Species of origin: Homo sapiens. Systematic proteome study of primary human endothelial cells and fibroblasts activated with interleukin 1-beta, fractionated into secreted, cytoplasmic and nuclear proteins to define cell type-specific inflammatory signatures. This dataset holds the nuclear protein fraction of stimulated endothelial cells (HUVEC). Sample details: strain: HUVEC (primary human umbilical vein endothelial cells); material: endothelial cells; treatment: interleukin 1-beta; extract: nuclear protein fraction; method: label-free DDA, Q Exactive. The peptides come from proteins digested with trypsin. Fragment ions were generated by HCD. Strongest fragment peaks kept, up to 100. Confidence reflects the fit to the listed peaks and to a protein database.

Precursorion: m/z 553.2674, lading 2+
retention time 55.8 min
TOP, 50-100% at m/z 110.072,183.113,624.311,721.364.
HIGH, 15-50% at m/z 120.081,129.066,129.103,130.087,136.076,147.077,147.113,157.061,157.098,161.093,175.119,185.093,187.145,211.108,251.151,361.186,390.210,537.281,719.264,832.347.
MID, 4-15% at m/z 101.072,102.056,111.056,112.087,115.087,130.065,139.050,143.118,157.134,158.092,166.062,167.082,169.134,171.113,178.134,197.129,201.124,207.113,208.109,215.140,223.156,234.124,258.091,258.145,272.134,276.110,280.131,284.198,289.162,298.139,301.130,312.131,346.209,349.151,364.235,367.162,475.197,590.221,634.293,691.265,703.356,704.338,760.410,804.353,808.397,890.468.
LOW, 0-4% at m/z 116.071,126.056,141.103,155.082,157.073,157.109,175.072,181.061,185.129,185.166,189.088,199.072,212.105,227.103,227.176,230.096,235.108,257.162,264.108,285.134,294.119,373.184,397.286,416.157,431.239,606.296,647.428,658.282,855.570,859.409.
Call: (-17.03)-QVSSPSFTNR
P(correct): 99%
Modifications: cyclisation to pyroglutamate on the N-terminus
Chemical formula: C47H72N14O17
Theoretical neutral mass: 1104.5200 Da
Intensity explained: 39%
Taxon: Homo sapiens
Order not fixed by the main ion series: Q1-V2
Annotation:
721.364 y6
624.311 y5
183.113 a2
175.119 y1
120.081 immonium F
537.281 y4
390.210 y3
211.108 b2
361.186 y6²⁺
703.356 y6-H2O
101.072 immonium Q
158.092 y1-NH3
298.139 b3
289.162 y2
272.134 y2-NH3
367.162 b4-H2O
808.397 y7
704.338 y6-NH3
280.131 b3-H2O
112.087 immonium R-NH3
606.296 y5-H2O
157.109 y1-H2O
373.184 y3-NH3